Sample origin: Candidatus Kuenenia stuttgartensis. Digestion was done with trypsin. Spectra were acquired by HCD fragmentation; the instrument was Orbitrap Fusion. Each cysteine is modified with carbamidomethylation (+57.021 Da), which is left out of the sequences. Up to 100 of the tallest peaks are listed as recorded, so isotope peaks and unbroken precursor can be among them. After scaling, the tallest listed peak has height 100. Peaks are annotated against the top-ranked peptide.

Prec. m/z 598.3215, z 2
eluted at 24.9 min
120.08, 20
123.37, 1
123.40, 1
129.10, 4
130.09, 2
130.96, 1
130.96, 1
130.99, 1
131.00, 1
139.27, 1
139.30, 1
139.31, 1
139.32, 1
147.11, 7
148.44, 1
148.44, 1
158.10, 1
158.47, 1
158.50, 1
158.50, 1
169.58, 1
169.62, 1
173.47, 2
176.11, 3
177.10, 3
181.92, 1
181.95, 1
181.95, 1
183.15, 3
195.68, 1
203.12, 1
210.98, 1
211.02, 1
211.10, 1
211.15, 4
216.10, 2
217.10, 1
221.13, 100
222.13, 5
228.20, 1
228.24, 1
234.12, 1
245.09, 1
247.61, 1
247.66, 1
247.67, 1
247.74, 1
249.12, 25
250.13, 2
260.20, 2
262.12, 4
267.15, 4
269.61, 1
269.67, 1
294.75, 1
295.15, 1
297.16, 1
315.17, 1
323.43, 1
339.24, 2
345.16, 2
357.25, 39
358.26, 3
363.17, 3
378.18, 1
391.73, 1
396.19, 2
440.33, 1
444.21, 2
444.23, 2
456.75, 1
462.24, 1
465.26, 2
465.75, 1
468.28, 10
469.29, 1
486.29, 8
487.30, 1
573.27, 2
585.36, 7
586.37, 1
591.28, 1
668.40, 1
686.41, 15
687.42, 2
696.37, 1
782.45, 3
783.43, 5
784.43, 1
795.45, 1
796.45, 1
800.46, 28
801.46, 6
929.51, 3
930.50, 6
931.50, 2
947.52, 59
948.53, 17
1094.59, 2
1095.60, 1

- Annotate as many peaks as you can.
  147.11 y1+, 260.20 y2+, 357.25 y3+, 486.29 y4+, 585.36 y5+, 686.41 y6+, 800.46 y7+, 947.52 y8+, 1094.59 y9+, 249.12 b2+, 396.19 b3+, 129.10 y1-H2O+, 130.09 y1-NH3+, 339.24 y3-H2O+, 468.28 y4-H2O+, 668.40 y6-H2O+, 782.45 y7-H2O+, 783.43 y7-NH3+, 391.73 y7-H2O++, 929.51 y8-H2O+, 930.50 y8-NH3+, 465.26 y8-H2O++, 465.75 y8-NH3++, 378.18 b3-H2O+, 221.13 a2+, 183.15 internal PI-CO, 211.15 internal PI, 216.10 internal NT, 234.12 internal FN-CO, 262.12 internal FN, 267.15 internal FF-CO, 295.15 internal FF, 297.16 internal NTV-H2O, 315.17 internal NTV, 345.16 internal FNT-H2O, 363.17 internal FNT, 444.21 internal NTVE, 462.24 internal FNTV, 120.08 immonium F, 222.13 a2+ M+1, 250.13 b2+ M+1, 358.26 y3+ M+1, 469.29 y4-H2O+ M+1, 487.30 y4+ M+1, 586.37 y5+ M+1, 687.42 y6+ M+1, 784.43 y7-NH3+ M+1, 801.46 y7+ M+1, 931.50 y8-NH3+ M+1, 948.53 y8+ M+1, 1095.60 y9+ M+1

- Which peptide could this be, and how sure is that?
  TFFNTVEPIK [confident, 99%]

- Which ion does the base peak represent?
  The m/z 221.13 peak is a2+, meaning the first 2 residues (TF), charge 1+, minus CO.

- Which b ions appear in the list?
  b2 and b3.